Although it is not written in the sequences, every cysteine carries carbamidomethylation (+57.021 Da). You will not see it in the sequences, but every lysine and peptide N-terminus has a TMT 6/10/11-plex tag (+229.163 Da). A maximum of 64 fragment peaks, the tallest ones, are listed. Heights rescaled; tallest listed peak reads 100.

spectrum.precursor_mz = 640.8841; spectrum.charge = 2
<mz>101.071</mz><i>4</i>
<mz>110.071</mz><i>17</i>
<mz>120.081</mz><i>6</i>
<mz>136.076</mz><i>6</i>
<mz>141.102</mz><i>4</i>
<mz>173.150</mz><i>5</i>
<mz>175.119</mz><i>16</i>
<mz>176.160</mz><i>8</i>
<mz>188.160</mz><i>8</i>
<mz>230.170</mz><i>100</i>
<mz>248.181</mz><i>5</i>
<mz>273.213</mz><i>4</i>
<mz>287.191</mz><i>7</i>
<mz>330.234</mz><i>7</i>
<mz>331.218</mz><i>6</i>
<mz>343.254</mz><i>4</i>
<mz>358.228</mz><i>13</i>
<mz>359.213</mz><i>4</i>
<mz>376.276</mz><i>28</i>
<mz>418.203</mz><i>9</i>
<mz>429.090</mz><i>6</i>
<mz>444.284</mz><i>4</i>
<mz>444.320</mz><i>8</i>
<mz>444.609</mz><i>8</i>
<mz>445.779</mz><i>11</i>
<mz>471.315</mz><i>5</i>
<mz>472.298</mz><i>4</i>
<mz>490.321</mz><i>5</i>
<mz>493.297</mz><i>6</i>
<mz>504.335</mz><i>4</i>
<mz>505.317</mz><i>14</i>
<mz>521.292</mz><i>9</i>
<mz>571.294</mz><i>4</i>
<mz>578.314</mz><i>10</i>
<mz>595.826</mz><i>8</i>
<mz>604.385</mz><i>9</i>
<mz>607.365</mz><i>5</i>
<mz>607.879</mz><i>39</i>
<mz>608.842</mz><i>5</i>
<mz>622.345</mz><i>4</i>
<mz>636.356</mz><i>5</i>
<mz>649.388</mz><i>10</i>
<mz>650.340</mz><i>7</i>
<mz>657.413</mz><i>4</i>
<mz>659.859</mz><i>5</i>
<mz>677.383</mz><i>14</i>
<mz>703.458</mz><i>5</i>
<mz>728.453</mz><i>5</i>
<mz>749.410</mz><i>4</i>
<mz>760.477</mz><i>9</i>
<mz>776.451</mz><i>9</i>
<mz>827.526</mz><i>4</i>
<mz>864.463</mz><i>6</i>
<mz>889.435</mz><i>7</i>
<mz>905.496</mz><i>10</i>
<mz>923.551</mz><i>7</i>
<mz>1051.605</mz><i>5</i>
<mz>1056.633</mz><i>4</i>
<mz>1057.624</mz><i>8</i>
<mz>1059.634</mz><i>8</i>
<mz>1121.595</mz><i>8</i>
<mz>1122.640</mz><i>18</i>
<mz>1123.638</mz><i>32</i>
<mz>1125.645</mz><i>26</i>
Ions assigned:
* 136.08 = immonium Y
* 230.17 = whole tag
* 287.19 = b1
* 330.23 = a2
* 358.23 = b2
* 376.28 = y1
* 493.30 = a3
* 505.32 = y2
* 521.29 = b3
* 578.31 = b4
* 604.39 = y3
* 649.39 = a5
* 677.38 = b5
* 703.46 = y4
* 760.48 = y5
* 776.45 = b6
* 905.50 = b7
Likeliest peptide: GAYGVVEK
Match probability: 0.99
PTMs: only the fixed ones
Chemical formula: C53[13C]8H99N11[15N]2O16
Theoretical neutral mass: 1279.7542 Da
Mass error: -0.4 ppm
Intensity explained: 41%
Measured neutral mass: 1279.754 Da

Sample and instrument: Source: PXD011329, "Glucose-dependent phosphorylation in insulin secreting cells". The biological material was derived from Rattus norvegicus. Sample conditions: strain: INS-1E; material: cell lysate; medium: Krebs-Ringer bicarbonate HEPES buffer; multiplexed conditions: high glucose 16.7 mM and low glucose 2.5 mM at 5, 30 and 60 min. For digestion, trypsin was used. Note that the instrument was LTQ Orbitrap Elite.